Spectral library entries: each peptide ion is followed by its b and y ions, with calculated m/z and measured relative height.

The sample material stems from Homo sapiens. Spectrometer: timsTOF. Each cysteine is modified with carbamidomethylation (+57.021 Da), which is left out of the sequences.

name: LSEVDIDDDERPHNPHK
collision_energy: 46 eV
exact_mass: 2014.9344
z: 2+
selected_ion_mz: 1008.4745
• 284.172 (95%) y2+
• 381.224 (82%) y3+
• 729.379 (79%) y6+
• 772.372 (95%) b7+
• 885.480 (100%) y7+
• 1014.523 (98%) y8+
• 1287.570 (77%) b11+

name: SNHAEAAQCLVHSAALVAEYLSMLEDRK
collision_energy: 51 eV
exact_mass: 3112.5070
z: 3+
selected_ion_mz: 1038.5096
• 405.180 (43%) b8++
• 539.221 (8%) b5+
• 547.283 (49%) y4+
• 610.258 (54%) b6+
• 659.802 (100%) b12++
• 774.355 (64%) b15++
• 819.432 (20%) y14++
• 830.897 (82%) b16++
• 878.440 (46%) y7+
• 966.996 (99%) y17++
• 980.471 (16%) b19++
• 991.524 (81%) y8+
• 1283.630 (19%) y10+
• 1637.857 (12%) y14+

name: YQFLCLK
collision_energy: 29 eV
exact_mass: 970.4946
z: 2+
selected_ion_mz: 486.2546
• 260.197 (39%) y2+
• 292.129 (42%) b2+
• 420.228 (39%) y3+
• 533.312 (100%) y4+
• 552.282 (27%) b4+
• 680.380 (78%) y5+
• 808.439 (43%) y6+
• 825.396 (67%) b6+

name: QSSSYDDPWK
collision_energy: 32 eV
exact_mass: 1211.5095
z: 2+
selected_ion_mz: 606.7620
• 333.192 (58%) y2+
• 430.245 (62%) y3+
• 545.272 (70%) y4+
• 660.299 (100%) y5+
• 823.362 (36%) y6+
• 910.394 (43%) y7+
• 997.426 (48%) y8+
• 1084.458 (31%) y9+

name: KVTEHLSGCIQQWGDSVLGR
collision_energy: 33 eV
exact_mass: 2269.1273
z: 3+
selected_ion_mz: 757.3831
• 506.748 (67%) b9++
• 531.325 (89%) y5+
• 563.290 (68%) b10++
• 691.348 (100%) b12++
• 703.373 (98%) y7+
• 708.404 (10%) b6+
• 781.873 (58%) y14++
• 784.388 (40%) b13++
• 795.436 (97%) b7+
• 838.415 (48%) y15++
• 889.453 (83%) y8+
• 1012.488 (34%) b9+
• 1017.511 (39%) y9+
• 1020.004 (100%) b18++
• 1021.989 (24%) y18++
• 1125.572 (56%) b10+
• 1145.570 (42%) y10+

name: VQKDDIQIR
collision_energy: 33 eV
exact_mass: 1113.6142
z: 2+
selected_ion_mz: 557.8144
• 228.134 (36%) b2+
• 416.262 (15%) y3+
• 471.256 (42%) b4+
• 529.346 (74%) y4+
• 586.283 (30%) b5+
• 644.373 (27%) y5+
• 759.400 (42%) y6+
• 887.495 (100%) y7+

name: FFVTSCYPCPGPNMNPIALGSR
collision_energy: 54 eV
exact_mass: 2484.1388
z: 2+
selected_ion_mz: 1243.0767
• 432.257 (100%) y4+
• 582.292 (14%) b5+
• 713.430 (85%) y7+
• 905.386 (87%) b7+
• 958.514 (75%) y9+
• 1162.470 (34%) b9+

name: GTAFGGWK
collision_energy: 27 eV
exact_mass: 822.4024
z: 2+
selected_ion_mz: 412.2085
• 333.192 (20%) y2+
• 377.182 (21%) b4+
• 390.214 (15%) y3+
• 447.235 (100%) y4+
• 594.303 (96%) y5+
• 665.341 (97%) y6+

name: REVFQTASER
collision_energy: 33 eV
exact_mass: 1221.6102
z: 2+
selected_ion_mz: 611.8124
• 304.162 (79%) y2+
• 385.219 (86%) b3+
• 532.288 (88%) b4+
• 563.278 (100%) y5+
• 660.346 (45%) b5+
• 761.394 (35%) b6+
• 832.431 (70%) b7+
• 838.405 (46%) y7+
• 919.463 (32%) b8+
• 937.474 (69%) y8+
• 1048.506 (91%) b9+
• 1066.516 (69%) y9+

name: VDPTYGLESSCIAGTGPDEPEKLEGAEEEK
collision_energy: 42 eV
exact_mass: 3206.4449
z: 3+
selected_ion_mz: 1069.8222
• 413.203 (100%) b4+
• 534.241 (38%) y4+
• 576.266 (9%) b5+
• 633.288 (73%) b6+
• 662.299 (52%) y6+
• 746.372 (29%) b7+
• 791.342 (27%) y7+
• 800.373 (26%) y14++
• 875.415 (9%) b8+
• 999.979 (27%) y19++
• 1167.026 (62%) y22++

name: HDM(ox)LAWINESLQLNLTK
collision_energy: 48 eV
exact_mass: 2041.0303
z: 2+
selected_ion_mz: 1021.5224
• 400.129 (100%) b3+
• 475.287 (63%) y4+
• 513.213 (64%) b4+
• 584.250 (43%) b5+
• 770.329 (46%) b6+
• 829.514 (51%) y7+
• 883.413 (42%) b7+
• 1045.589 (45%) y9+
• 1159.632 (59%) y10+
• 1326.615 (52%) b11+

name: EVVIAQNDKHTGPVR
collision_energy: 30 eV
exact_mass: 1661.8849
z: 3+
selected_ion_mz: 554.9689
• 333.688 (100%) y6++
• 428.262 (36%) y4+
• 567.799 (80%) b10++
• 576.299 (97%) y10++
• 611.818 (86%) y11++
• 666.368 (77%) y6+
• 668.360 (67%) y12++
• 717.894 (66%) y13++
• 794.463 (23%) y7+
• 909.490 (11%) y8+
• 1023.533 (68%) y9+
• 1222.629 (25%) y11+

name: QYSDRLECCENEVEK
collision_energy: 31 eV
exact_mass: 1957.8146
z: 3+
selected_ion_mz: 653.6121
• 534.210 (79%) y8++
• 618.309 (80%) y5+
• 747.352 (70%) y6+
• 790.838 (100%) y12++
• 834.354 (75%) y13++
• 907.383 (74%) y7+
• 915.885 (69%) y14++
• 1067.413 (31%) y8+

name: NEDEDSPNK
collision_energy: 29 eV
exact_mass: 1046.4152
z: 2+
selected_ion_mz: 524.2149
• 244.093 (42%) b2+
• 358.208 (82%) y3+
• 445.241 (20%) y4+
• 560.267 (30%) y5+
• 689.310 (41%) y6+
• 804.337 (100%) y7+
• 933.380 (58%) y8+